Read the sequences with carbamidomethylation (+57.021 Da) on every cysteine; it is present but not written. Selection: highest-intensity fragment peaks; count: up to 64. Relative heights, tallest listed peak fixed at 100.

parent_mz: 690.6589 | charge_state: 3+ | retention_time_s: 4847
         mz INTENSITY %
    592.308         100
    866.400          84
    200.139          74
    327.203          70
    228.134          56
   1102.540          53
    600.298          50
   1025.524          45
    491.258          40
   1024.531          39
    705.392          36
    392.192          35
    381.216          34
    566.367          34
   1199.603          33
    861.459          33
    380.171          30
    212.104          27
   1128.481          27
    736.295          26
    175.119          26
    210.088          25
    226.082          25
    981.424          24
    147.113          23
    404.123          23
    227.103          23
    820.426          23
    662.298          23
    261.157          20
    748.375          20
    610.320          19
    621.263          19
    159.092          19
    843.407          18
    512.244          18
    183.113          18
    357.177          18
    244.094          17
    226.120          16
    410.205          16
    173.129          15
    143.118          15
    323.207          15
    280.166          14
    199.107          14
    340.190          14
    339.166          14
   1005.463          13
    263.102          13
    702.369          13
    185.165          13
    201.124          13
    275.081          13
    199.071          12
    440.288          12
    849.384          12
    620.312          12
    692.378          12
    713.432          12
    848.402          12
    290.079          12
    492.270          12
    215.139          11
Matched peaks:
y4+	512.24
y7+ +PQE	866.40
y8+ +D	981.42
y9+ +F	1128.48
b2+ +NL	228.13
b3+ +V	327.20
b4+ +I	440.29
b7+ +NCE	843.41
b14++	848.40
y3-H2O+	357.18
y7-NH3+	849.38
a2+	200.14
internal NCE	404.12
internal PQEHE	621.26
Best match: NLVINCEVFDPQEHENI
Reliability: 99%
Close rivals: none found
Modifications: only the fixed ones; Chemical formula: C89H136N24O31S; Bond coverage: 9 of 16; Protein match: Histidine-rich glycoprotein (HRG, P04196); Location: 236-252; Measured neutral mass: 2068.955 Da; Peptide ends: one end was not made by the enzyme

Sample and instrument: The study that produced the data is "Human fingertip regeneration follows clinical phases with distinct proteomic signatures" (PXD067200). The sample was obtained from Homo sapiens. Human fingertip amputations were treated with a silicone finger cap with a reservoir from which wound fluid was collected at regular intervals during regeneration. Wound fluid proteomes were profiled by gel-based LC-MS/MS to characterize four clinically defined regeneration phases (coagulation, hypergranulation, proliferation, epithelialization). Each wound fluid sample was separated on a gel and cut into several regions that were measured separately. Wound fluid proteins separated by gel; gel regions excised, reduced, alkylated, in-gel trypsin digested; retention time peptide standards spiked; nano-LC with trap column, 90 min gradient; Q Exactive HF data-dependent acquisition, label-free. Recorded for this sample: material: wound fluid; clinical group: fingertip amputation wound; treatment: silicone finger cap. Cleavage enzyme: trypsin. Instrument of acquisition: Q Exactive HF.